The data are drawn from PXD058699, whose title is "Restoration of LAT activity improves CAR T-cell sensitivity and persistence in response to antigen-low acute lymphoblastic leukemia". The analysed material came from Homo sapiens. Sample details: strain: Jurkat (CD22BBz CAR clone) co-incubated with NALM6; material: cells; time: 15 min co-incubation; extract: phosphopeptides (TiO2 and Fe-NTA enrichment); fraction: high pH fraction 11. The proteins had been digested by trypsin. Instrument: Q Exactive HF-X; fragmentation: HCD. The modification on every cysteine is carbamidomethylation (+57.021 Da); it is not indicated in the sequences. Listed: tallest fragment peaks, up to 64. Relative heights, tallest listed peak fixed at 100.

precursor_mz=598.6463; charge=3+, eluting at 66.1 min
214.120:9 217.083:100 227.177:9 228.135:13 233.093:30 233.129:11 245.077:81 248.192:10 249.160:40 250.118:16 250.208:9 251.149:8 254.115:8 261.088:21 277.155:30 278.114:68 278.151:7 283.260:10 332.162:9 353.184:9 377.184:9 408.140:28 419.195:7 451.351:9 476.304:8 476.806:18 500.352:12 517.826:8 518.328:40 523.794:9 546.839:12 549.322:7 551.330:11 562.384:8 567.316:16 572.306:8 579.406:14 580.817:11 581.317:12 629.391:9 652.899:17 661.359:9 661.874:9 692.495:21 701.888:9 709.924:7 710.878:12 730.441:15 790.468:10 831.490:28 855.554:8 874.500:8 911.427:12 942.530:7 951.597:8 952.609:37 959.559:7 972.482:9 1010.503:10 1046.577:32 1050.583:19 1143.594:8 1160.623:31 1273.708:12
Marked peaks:
250.208,y2+ +VK[+4.0251]
500.352,y4+ +HI
629.391,y5+ +E
730.441,y6+ +T
831.490,y7+ +T
959.559,y8+ +Q
1046.577,y9+ +S
523.794,y9++
1160.623,y10+ +N
580.817,y10++
1273.708,y11+ +I
245.077,b2+ +DE
408.140,b3+ +Y
942.530,y8-NH3+
1143.594,y10-NH3+
572.306,y10-NH3++
217.083,a2+
581.317,y10++ M+1
Ranking:
* DEYLINSQTTEHIVK[+4.0251]	very high
Formula: C78H120[2H]4N20O28; Precursor mass error: +1.4 ppm; Intensity explained: 38%; Cleavages seen: 11 of 14; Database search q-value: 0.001; Species: Homo sapiens; Measured neutral mass: 1792.917 Da; Stretches of unproven order: D1-E2, H12-I13, V14-K15